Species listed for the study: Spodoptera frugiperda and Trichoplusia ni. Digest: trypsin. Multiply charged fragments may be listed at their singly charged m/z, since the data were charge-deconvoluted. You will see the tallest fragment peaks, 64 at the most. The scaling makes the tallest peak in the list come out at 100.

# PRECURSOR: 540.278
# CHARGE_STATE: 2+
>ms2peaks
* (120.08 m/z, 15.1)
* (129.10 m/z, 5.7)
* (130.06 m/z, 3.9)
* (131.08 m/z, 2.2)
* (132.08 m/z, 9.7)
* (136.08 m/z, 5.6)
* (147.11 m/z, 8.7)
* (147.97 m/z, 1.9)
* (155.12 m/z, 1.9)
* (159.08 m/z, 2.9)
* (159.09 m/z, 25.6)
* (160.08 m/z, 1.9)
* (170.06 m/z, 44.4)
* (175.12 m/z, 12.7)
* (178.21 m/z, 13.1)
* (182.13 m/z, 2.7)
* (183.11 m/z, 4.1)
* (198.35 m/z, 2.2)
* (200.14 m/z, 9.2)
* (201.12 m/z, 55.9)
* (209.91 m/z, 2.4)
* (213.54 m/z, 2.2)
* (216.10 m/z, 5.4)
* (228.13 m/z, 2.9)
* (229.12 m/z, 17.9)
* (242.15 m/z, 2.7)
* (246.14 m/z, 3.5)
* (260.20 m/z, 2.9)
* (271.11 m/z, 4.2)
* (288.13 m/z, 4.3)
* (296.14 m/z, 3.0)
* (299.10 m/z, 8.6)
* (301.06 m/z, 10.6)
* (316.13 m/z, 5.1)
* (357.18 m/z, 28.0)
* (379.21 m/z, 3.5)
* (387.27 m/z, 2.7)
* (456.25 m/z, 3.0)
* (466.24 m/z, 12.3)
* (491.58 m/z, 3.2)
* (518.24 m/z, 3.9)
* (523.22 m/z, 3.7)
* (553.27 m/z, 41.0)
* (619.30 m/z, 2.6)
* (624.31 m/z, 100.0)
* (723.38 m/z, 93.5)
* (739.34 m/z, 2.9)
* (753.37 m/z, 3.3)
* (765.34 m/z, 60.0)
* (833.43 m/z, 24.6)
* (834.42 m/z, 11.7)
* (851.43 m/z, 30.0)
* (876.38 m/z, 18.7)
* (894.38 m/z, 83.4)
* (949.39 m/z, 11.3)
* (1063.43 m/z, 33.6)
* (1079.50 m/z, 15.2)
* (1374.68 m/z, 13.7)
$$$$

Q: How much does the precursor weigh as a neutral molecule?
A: 1078.541 Da, calculated as (m/z − 1.00728) × 2.

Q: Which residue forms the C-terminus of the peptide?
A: R, arginine.

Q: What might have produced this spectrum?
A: DLQVASSFGR (0.99)

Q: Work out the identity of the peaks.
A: imm(F) = 120.08 | y1 = 175.12 | int QV-CO = 200.14 | a2 = 201.12 | int QV = 228.13 | b2 = 229.12 | int LQ = 242.15 | b3 = 357.18 | y3 = 379.21 | b4 = 456.25 | y4 = 466.24 | y5 = 553.27 | y6 = 624.31 | y7 = 723.38 | y8-H2O = 833.43 | y8-NH3 = 834.42 | y8 = 851.43

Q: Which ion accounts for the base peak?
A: m/z 624.31 is identified as y6, representing the last 6 residues (ASSFGR), charge 1+.

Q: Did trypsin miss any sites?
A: It has none.